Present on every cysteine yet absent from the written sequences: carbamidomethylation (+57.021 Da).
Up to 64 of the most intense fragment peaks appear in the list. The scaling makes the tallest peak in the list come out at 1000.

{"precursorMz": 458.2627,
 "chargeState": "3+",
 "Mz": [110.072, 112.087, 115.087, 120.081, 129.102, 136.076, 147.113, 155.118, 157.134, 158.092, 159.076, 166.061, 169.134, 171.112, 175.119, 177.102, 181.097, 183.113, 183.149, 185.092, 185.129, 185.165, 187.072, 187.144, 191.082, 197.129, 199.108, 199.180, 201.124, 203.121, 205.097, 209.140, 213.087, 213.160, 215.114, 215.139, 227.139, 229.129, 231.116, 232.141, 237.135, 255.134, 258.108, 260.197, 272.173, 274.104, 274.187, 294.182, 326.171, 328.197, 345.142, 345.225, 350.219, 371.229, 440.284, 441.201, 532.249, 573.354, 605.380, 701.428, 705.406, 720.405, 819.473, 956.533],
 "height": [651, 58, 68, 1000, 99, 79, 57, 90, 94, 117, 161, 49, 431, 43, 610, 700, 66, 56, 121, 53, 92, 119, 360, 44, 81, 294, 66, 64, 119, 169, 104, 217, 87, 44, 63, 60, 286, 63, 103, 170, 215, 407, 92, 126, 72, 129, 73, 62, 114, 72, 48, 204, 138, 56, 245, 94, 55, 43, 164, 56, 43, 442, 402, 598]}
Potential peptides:
1. GFLVHVDFLAVR (99%)
Modifications: none
Formula: C66H101N17O15
Monoisotopic mass: 1371.7663 Da
Error: -0.0 ppm
Explained intensity: 55%
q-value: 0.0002
Protein: Large ribosomal subunit protein bL25 (rplY, A0ABY3Z4S0)
Residues: 83-94
Neutral mass: 1371.766 Da
Order taken from the database: G1-F2, L3-V4, F8-L9
Assignments:
* 175.119 = y(1)
* 274.187 = y(2)
* 345.225 = y(3)
* 605.380 = y(5)
* 720.405 = y(6)
* 819.473 = y(7)
* 956.533 = y(8)
* 205.097 = b(2)
* 158.092 = y(1)-NH3
* 328.197 = y(3)-NH3
* 177.102 = a(2)
* 157.134 = int(LA-CO)
* 171.112 = int(AV)
* 185.129 = int(LA)
* 185.165 = int(LV-CO)
* 209.140 = int(VH-CO)
* 213.160 = int(LV)
* 237.135 = int(VH)
* 350.219 = int(LVH)
* 110.072 = immonium H
* 112.087 = immonium R-NH3
* 120.081 = immonium F

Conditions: Origin (species): Streptomyces rimosus subsp. rimosus. Sample details: material: cells. Enzyme: trypsin. These spectra were measured on Q Exactive HF. Fragment m/z values are singly charged equivalents where a charge could be assigned, and as recorded otherwise.